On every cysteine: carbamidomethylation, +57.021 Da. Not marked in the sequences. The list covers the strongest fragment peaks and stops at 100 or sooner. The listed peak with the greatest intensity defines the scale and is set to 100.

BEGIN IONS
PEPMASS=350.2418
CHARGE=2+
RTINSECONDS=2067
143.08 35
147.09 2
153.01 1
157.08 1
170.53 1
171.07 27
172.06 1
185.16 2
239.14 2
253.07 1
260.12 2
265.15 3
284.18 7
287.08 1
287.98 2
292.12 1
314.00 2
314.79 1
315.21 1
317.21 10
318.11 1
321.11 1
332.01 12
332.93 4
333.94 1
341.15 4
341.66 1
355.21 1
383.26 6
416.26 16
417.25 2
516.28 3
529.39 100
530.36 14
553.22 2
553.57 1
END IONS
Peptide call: GILVGIK
Probability correct: 0.98
Modified residues: none
Formula: C33H62N8O8
Calculated mass: 698.4691 Da
Matched intensity: 84%
Bonds covered: 5 of 6
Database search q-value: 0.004
Precursor neutral mass: 698.469 Da
Fragment ions: {"143.08": "a2", "147.09": "y1", "171.07": "b2", "260.12": "y2", "265.15": "y5++", "284.18": "b3", "317.21": "y3", "341.15": "precursor-H2O++", "383.26": "b4", "416.26": "y4", "417.25": "y4 iso1", "529.39": "y5", "530.36": "y5 iso1", "553.22": "b6"}

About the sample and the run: The sample originates from Mus musculus. Conditions of this sample: material: retina. Proteins were proteolysed with trypsin. Fragmentation was carried out by CID, with Orbitrap Eclipse as the instrument. Low-resolution MS/MS; allow 0.5 m/z on fragment masses.